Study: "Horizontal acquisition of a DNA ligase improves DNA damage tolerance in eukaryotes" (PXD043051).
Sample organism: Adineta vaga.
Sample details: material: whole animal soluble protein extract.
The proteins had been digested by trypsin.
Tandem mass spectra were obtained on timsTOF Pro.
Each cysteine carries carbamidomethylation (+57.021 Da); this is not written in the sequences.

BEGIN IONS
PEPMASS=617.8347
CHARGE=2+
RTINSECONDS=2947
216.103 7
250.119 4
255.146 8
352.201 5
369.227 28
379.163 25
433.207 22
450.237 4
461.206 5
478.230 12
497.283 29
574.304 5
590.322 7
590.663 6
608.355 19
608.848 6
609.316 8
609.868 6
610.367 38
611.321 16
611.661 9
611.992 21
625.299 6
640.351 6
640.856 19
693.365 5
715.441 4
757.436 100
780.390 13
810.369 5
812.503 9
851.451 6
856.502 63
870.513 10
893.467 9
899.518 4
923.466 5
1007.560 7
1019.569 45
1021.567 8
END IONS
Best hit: TNYVFIQPPR (confidence 99%)
Mods: none
Precursor error: +3.4 ppm
Intensity explained: 61%
Bond coverage: 6 of 9
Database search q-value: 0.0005
Order taken from the database: T1-N2, P8-R10
Assigned peaks: 255.146 [y2-NH3], 352.201 [y3-NH3], 369.227 [y3], 379.163 [b3], 450.237 [a4], 461.206 [b4-NH3], 478.230 [b4], 497.283 [y4], 609.316 [precursor-NH3++], 610.367 [y5], 625.299 [b5], 757.436 [y6], 856.502 [y7], 1019.569 [y8]